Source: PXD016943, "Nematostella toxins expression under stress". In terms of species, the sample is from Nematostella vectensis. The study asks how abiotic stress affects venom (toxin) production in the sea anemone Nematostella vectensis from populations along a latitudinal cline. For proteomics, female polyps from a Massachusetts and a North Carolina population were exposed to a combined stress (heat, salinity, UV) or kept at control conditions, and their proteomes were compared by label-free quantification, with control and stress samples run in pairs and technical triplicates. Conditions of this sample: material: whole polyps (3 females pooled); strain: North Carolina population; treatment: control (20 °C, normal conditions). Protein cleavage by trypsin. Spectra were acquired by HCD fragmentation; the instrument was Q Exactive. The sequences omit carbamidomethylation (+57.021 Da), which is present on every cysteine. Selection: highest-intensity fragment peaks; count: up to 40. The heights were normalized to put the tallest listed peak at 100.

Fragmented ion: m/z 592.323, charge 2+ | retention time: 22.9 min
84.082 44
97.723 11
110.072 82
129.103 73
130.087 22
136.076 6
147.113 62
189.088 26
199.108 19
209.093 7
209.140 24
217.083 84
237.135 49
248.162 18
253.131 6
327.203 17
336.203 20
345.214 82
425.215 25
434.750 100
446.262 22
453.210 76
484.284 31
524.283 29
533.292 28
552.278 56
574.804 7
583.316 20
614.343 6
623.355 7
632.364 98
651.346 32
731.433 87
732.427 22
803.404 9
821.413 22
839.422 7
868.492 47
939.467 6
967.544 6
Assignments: K-NH3 immonium 84.082 | H immonium 110.072 | y1-H2O 129.103 | y1-NH3 130.087 | y1 147.113 | a2 189.088 | int TP 199.108 | int VH-CO 209.140 | b2 217.083 | int VH 237.135 | y2 248.162 | y3-H2O 327.203 | int VHV 336.203 | y3 345.214 | a4 425.215 | y8 2+ 434.750 | y4 446.262 | b4 453.210 | y9 2+ 484.284 | a5 524.283 | y5 533.292 | b5 552.278 | prec-H2O 2+ 583.316 | a6 623.355 | y6 632.364 | b6 651.346 | y7 731.433 | b8-H2O 821.413 | b8 839.422 | y8 868.492
Suggested sequence: SEVHVVSTPTK (prob. 0.99)
Formula: C51H86N14O18 | Calculated monoisotopic mass: 1182.6245 Da | Matched intensity: 94% | Bond coverage: 9 of 10 | Protein match: Vitellogenin (NEMVEDRAFT_v1g205229, A7S177) | Observed mass: 1182.631 Da | Residues the ladder does not order: S1-E2